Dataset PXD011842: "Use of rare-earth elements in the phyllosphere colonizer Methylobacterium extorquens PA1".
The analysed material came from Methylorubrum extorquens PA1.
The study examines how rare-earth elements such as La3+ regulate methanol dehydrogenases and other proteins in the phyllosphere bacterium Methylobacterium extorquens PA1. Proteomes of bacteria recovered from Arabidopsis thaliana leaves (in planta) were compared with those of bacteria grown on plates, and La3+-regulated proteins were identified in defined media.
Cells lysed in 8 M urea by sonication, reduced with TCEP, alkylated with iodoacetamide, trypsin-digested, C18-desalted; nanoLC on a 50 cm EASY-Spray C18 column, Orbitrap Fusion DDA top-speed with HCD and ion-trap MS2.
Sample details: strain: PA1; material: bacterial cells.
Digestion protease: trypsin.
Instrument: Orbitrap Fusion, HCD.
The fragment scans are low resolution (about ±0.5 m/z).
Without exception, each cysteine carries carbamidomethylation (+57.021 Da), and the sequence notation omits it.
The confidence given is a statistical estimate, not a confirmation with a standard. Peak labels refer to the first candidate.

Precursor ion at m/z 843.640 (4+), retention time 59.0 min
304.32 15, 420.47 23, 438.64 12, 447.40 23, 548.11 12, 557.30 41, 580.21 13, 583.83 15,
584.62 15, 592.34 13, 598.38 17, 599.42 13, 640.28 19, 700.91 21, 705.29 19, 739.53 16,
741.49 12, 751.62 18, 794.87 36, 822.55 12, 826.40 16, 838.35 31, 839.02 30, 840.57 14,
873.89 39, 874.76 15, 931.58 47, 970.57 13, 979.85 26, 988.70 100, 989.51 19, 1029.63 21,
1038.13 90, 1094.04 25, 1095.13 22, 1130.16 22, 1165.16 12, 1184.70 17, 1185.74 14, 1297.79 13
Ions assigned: y2 304.32, b10^2 557.30, y12^2 700.91, b6 739.53, y13^2 751.62, y14^2 794.87, b7-H2O 822.55, y15^2 838.35, b7 or b16-NH3^2 840.57, y16^2 873.89, y17^2 931.58, y18^2 988.70, y19^2 1038.13, y21^2 1130.16, b11 1184.70, b11 M+1 1185.74
Best match: DREPQITADSALVNDASSTGFSQGYEGRDER, fairly confident, 90%
Modified residues: none
Molecular formula: C138H215N43O56
Intensity explained: 56%
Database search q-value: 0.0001
Source protein: Amidinotransferase (gatm, A0A1S1P0T0)
Protein's organism: Methylorubrum extorquens
Observed mass: 3370.531 Da